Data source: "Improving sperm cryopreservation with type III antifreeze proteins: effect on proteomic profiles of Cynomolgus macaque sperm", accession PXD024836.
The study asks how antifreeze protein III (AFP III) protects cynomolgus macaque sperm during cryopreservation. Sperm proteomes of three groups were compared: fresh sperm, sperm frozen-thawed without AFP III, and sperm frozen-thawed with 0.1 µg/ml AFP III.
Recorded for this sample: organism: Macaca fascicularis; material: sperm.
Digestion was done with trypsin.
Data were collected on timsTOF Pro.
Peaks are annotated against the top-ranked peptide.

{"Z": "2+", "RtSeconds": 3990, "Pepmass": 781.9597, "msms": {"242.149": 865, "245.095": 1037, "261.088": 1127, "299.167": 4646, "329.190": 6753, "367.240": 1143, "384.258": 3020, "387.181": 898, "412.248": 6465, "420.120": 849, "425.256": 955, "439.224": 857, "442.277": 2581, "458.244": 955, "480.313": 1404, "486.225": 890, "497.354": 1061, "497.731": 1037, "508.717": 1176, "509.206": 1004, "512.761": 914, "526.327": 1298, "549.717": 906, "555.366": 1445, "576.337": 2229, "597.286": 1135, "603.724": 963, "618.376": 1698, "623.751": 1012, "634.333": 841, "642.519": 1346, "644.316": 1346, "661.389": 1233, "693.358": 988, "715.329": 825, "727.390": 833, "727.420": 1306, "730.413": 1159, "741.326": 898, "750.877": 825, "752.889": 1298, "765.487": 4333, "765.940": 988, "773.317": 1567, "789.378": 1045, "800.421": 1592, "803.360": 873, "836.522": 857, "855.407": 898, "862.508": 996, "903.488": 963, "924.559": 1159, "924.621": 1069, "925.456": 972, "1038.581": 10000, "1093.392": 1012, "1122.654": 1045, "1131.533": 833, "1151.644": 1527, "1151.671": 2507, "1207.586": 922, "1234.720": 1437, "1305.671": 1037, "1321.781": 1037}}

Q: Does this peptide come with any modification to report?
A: Yes (deamidation on N6).

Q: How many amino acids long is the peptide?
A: Residue count: 15.

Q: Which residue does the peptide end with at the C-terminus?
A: R = arginine.

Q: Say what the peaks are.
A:
* 329.190 = y3 +PGR
* 442.277 = y4 +L
* 555.366 = y5 +L
* 765.487 = y7 +PL
* 836.522 = y8 +A
* 1038.581 = y10 +N[+0.9840]S
* 1151.671 = y11 +L
* 576.337 = y11 2+
* 1321.781 = y13 +GL
* 661.389 = y13 2+
* 242.149 = b2 +LQ
* 299.167 = b3 +G
* 412.248 = b4 +L
* 727.390 = b7 +LN[+0.9840]S
* 1234.720 = b12
* 425.256 = y4-NH3
* 384.258 = a4
* 387.181 = internal LN[+0.9840]SA

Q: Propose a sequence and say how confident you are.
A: LQGLLN[+0.9840]SAPLLLPGR (98%)

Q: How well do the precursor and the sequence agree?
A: With a calculated m/z of 781.9669, the error comes to -9.2 ppm.

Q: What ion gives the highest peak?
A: m/z: 1038.581 | Ion: y10 | Description: the last 10 residues (NSAPLLLPGR), charge 1+